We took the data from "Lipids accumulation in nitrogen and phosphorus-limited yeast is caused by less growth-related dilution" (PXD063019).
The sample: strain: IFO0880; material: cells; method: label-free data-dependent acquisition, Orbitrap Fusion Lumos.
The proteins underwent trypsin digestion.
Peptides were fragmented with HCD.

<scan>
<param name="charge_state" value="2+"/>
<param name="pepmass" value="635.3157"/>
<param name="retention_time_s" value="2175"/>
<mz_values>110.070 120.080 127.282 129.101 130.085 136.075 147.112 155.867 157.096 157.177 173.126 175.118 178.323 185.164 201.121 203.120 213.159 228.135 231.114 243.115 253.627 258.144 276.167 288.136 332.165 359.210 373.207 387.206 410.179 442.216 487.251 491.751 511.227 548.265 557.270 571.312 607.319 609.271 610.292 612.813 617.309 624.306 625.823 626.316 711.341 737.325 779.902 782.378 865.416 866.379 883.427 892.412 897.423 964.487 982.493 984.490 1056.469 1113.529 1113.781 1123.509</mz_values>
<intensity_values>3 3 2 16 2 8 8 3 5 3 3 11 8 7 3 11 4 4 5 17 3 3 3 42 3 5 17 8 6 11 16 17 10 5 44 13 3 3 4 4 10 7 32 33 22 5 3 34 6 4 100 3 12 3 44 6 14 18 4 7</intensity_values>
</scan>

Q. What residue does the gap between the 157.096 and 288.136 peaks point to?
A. The spacing of 131.040 matches methionine (M), whose residue mass is 131.040.

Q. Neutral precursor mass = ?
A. Result 1268.617 Da; calc: (m/z − 1.00728) × 2.

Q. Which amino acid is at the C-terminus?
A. Lysine [K].

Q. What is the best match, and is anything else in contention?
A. GVMVTASHNPEK
How sure: 0.99

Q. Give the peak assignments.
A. H immonium = 110.070, a2 = 129.101, y1-17 = 130.085, y1 = 147.112, b2 = 157.096, internal VT-28 = 173.126, internal VT = 201.121, internal VM-28 = 203.120, internal VM = 231.114, y2-18 = 258.144, b3 = 288.136, internal MVT = 332.165, a4 = 359.210, y3 = 373.207, b4 = 387.206, internal ASHN = 410.179, y8^2+ = 442.216, y4 = 487.251, y9^2+ = 491.751, y10-18^2+ = 548.265, y10^2+ = 557.270, y5 = 624.306, precursor-18^2+ = 626.316, y6 = 711.341, y7 = 782.378, y8-18 = 865.416, y8 = 883.427, b9 = 897.423, y9-18 = 964.487, y9 = 982.493, y10 = 1113.529, b11 = 1123.509

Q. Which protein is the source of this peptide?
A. Phosphoacetylglucosamine mutase (FGENESH: predicted gene_3.196, A0A0K3C845, Rhodotorula toruloides), residues 68 to 79; number of other genes with the same peptide: 3.

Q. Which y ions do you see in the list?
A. y1, y3, y4, y5, y6, y7, y8, y9 and y10.